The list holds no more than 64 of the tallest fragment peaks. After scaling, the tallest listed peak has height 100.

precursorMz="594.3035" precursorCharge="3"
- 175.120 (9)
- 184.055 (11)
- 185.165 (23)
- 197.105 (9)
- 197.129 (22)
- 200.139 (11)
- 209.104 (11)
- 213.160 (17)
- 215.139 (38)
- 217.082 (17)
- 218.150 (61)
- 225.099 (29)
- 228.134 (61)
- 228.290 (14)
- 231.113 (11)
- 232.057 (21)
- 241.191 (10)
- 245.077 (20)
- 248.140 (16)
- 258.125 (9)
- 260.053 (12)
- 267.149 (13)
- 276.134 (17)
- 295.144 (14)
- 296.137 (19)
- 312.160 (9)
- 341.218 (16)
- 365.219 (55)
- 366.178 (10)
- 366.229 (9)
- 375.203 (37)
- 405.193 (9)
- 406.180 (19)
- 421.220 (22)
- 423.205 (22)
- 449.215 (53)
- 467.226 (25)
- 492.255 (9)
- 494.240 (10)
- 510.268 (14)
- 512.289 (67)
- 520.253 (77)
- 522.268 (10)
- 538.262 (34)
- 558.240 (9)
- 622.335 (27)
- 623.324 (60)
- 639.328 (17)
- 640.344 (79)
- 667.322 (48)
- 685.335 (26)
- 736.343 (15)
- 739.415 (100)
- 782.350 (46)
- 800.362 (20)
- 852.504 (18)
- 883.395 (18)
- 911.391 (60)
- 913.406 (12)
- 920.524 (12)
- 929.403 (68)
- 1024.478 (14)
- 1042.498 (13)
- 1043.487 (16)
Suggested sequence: ELSHAFN[+0.9840]EIVQFFAK
Match confidence: 99%
PTMs: deamidation on N7
Elemental formula: C84H121N19O24
Theoretical neutral mass: 1779.8832 Da
Matched intensity: 80%
Bond coverage: 10 of 14
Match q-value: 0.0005
Explained peaks:
| m/z | ion |
|---|---|
| 185.165 | int(IV-CO) |
| 197.105 | int(SH-CO) |
| 200.139 | y_2-H2O |
| 209.104 | int(HA) |
| 213.160 | int(IV) |
| 215.139 | a_2 |
| 217.082 | int(N[+0.9840]E-CO) |
| 218.150 | y_2 |
| 225.099 | int(SH) |
| 228.134 | int(VQ) |
| 245.077 | int(N[+0.9840]E) |
| 248.140 | int(QF-CO) |
| 267.149 | int(FF-CO) |
| 276.134 | int(QF) |
| 295.144 | int(FF) |
| 296.137 | int(SHA) |
| 312.160 | b_3-H2O |
| 341.218 | int(IVQ) |
| 365.219 | y_3 |
| 375.203 | int(VQF) |
| 423.205 | int(QFF) |
| 449.215 | b_4-H2O |
| 467.226 | b_4 |
| 494.240 | int(QFFA) |
| 510.268 | a_5 |
| 512.289 | y_4 |
| 520.253 | b_5-H2O |
| 538.262 | b_5 |
| 623.324 | y_5-NH3 |
| 640.344 | y_5 |
| 667.322 | b_6-H2O |
| 685.335 | b_6 |
| 739.415 | y_6 |
| 782.350 | b_7-H2O |
| 800.362 | b_7 |
| 852.504 | y_7 |
| 911.391 | b_8-H2O |
| 929.403 | b_8 |
| 1024.478 | b_9-H2O |
| 1042.498 | b_9 |

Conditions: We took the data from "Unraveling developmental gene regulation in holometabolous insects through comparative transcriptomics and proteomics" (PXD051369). The sample comes from Bombyx mori. Experimental condition: material: whole animal; time: egg, freshly laid (white); stage: egg. Proteins were proteolysed with trypsin. Acquisition details: instrument Orbitrap Exploris 480, fragmentation HCD.